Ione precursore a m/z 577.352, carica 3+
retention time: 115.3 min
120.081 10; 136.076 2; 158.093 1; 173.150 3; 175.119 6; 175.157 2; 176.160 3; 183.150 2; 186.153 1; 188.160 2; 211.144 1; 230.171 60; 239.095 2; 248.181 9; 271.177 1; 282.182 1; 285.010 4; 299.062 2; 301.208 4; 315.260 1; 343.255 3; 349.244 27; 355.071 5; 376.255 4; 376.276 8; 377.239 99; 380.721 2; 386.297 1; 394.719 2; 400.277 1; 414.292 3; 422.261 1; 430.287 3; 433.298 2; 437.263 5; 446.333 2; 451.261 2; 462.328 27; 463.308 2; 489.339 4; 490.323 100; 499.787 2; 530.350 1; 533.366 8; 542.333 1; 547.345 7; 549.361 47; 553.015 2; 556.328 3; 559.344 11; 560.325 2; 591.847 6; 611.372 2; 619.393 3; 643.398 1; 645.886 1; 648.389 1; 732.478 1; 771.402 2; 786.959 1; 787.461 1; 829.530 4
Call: (tmt)-LREC(cam)LPLAIFLR
Confidence in the match: 0.90
Modifications: a TMT 6/10/11-plex tag on the N-terminus and carbamidomethylation on C4; Taxon: Mus musculus; Residues whose order the peaks leave open: R2-C4, F10-L11
Fragment assignments: {"whole tag": 230.17, "Imm-F": 120.08, "b8++": 591.85, "y1+": 175.12, "y7+": 829.53, "b7++": 556.33, "y5+": 619.39, "b1+": 343.26, "b4++": 394.72, "b6++": 499.79, "b3-NH3+": 611.37, "b5++": 451.26, "b4-NH3+": 771.40, "b9++": 648.39, "y1-NH3+": 158.09, "y6+": 732.48, "a1+": 315.26, "y2-NH3+": 271.18}

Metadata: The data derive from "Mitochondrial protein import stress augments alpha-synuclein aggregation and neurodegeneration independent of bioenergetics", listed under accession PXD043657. This sample is of Mus musculus origin. Sample details: material: spinal cord, Triton X-100 insoluble fraction; extract: 0.5% Triton X-100 insoluble fraction. Proteolytic enzyme: trypsin. Which instrument? Orbitrap Fusion Lumos.